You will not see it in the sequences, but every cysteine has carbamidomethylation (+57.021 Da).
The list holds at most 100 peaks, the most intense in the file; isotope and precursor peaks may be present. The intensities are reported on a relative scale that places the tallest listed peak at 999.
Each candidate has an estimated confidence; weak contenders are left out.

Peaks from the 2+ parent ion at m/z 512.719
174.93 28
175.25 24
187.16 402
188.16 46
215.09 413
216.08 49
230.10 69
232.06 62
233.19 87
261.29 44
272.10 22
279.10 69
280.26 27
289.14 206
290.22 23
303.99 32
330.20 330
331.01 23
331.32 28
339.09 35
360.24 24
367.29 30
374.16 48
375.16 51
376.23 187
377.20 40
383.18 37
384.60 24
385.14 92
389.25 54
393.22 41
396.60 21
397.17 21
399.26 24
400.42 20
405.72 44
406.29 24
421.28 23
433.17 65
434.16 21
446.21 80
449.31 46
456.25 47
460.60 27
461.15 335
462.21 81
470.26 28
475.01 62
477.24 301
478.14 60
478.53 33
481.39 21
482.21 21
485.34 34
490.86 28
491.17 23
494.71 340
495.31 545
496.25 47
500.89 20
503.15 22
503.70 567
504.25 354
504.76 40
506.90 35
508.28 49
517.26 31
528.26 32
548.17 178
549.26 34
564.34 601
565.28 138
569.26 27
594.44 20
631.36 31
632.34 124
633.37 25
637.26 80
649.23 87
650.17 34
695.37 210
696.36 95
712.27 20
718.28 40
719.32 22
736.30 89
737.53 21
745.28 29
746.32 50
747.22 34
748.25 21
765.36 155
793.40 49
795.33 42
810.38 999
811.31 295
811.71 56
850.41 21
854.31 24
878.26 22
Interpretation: DVDMSTSGGR [0.99]
Formula: C38H65N13O18S
Protein match: xanthine dehydrogenase (AB1Y20_010508, A0AB34ISG0)
Protein positions: 905-914
Observed mass: 1023.423 Da
Residues the ladder does not order: D1-V2
Matched peaks: 187.16 [a2]; 215.09 [b2]; 232.06 [y2]; 272.10 [y3-NH3]; 289.14 [y3]; 330.20 [b3]; 376.23 [y4]; 377.20 [y4+i]; 433.17 [a4]; 461.15 [b4]; 462.21 [b4+i]; 477.24 [y5]; 478.14 [y5+i]; 503.70 [parent-H2O^2]; 548.17 [b5]; 549.26 [b5+i]; 564.34 [y6]; 565.28 [y6+i]; 649.23 [b6]; 650.17 [b6+i]; 695.37 [y7]; 696.36 [y7+i]; 718.28 [b7-H2O]; 719.32 [b7-H2O+i]; 736.30 [b7]; 765.36 [a8]; 810.38 [y8]; 811.31 [y8+i]; 850.41 [b9]

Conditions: Taxon: Prymnesium parvum. Recorded for this sample: strain: 12B1; material: lyophilized cell pellet; extract: tryptic peptides (urea/SDS lysate). Proteins were digested with trypsin. Measured on Orbitrap Fusion (CID). Fragment tolerance: 0.5 m/z.